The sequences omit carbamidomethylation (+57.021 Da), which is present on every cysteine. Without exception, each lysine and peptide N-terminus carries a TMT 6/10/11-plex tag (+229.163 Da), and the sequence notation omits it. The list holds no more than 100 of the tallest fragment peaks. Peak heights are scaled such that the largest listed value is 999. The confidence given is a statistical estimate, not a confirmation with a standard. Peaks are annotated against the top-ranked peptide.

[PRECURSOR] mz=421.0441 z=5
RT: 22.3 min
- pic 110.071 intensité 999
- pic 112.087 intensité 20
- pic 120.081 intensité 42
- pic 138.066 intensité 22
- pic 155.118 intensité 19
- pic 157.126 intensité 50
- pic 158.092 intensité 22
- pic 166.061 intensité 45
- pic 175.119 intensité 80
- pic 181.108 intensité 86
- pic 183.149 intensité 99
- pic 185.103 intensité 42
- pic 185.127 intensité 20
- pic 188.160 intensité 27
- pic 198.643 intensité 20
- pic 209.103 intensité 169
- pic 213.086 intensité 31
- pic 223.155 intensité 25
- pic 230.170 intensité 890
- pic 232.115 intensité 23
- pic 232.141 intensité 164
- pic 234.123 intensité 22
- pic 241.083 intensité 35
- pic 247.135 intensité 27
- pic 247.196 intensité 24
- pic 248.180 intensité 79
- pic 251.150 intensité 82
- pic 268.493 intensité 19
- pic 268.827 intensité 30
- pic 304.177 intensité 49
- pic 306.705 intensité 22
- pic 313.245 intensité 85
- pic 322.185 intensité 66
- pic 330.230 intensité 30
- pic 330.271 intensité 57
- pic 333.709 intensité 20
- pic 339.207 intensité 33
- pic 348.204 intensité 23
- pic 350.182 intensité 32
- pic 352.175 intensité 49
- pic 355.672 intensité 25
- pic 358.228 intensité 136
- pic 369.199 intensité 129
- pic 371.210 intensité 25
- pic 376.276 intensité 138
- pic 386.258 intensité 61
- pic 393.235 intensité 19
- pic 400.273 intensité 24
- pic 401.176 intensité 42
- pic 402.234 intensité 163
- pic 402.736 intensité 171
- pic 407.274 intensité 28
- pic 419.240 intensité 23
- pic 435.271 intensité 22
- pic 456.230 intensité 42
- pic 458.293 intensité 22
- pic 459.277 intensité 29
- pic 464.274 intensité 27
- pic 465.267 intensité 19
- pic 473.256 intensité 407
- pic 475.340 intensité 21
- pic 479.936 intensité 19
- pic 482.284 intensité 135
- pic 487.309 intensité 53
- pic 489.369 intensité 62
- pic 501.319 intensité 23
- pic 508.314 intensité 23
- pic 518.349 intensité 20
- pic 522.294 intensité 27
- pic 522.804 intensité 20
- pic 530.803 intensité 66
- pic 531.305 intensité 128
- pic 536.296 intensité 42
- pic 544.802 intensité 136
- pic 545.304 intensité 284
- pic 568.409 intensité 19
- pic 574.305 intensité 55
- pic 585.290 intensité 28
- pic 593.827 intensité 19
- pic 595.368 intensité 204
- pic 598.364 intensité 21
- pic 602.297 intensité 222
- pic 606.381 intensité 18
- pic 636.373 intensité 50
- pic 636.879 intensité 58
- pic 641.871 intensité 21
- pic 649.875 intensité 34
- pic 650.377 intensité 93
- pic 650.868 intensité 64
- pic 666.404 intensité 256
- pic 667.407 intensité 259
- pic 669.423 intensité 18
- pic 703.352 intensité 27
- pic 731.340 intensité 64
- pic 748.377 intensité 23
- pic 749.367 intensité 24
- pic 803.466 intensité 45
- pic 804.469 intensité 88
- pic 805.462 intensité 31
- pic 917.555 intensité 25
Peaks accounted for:
m/z 175.119: y1 +R
m/z 232.141: y2 +G
m/z 369.199: y3 +H
m/z 185.103: y3^2
m/z 482.284: y4 +L
m/z 595.368: y5 +L
m/z 666.404: y6 +A
m/z 333.709: y6^2
m/z 803.466: y7 +H
m/z 402.234: y7^2
m/z 268.493: y7^3
m/z 358.228: b1 +Q
m/z 473.256: b2 +D
m/z 602.297: b3 +E
m/z 731.340: b4 +E
m/z 544.802: b5^2 +K
m/z 649.875: b7^2 +PL
m/z 158.092: y1-NH3
m/z 352.175: y3-NH3
m/z 464.274: y4-H2O
m/z 456.230: b2-NH3
m/z 330.230: a1
m/z 574.305: a3
m/z 181.108: internal HA-CO
m/z 185.127: internal AL
m/z 209.103: internal HA
m/z 223.155: internal LH-CO
m/z 251.150: internal LH
m/z 322.185: internal LHA
m/z 348.204: internal PLH
m/z 419.240: internal PLHA
m/z 435.271: internal LHAL
m/z 487.309: internal EK
m/z 110.071: Imm-H
m/z 112.087: Imm-R-NH3
m/z 230.170: tag ion
Candidate peptides:
* QDEEKPLHALLHGR (confidence 0.99)
Molecular formula: C87[13C]8H155N25[15N]2O26
Calculated monoisotopic mass: 2100.1846 Da
Bonds covered: 12 of 13
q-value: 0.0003
From protein: Insulin-like growth factor-binding protein 5 (IGFBP5, P24593)
Location: 84-97

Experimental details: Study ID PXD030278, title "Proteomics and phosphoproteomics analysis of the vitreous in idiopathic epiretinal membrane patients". Organism of origin: Homo sapiens. Recorded for this sample: material: vitreous humor. Digested with trypsin. Fragment spectra were generated by HCD and measured on Orbitrap Exploris 480.